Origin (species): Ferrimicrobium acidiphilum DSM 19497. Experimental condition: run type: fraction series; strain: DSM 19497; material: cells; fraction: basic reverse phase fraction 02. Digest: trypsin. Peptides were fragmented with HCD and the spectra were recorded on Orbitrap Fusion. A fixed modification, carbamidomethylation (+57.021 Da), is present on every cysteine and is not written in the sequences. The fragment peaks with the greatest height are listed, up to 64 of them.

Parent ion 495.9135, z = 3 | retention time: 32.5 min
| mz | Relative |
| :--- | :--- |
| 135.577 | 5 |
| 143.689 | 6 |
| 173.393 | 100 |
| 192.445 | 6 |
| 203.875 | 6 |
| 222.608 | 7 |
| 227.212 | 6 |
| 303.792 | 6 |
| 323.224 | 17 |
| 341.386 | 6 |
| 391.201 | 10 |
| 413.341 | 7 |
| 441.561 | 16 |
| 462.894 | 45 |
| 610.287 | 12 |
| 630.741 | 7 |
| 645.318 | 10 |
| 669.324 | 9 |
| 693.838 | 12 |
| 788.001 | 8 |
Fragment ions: 391.201 -> y(3) +PM[Oxidation]K, 645.318 -> y(11)++, 693.838 -> y(12)++ +P, 462.894 -> y(12)+++
Putative IDs:
1) VPAMDLAM[Oxidation]HLPM[Oxidation]K 55%
2) VPAM[Oxidation]DLAMHLPM[Oxidation]K 30%
3) something unlisted 15%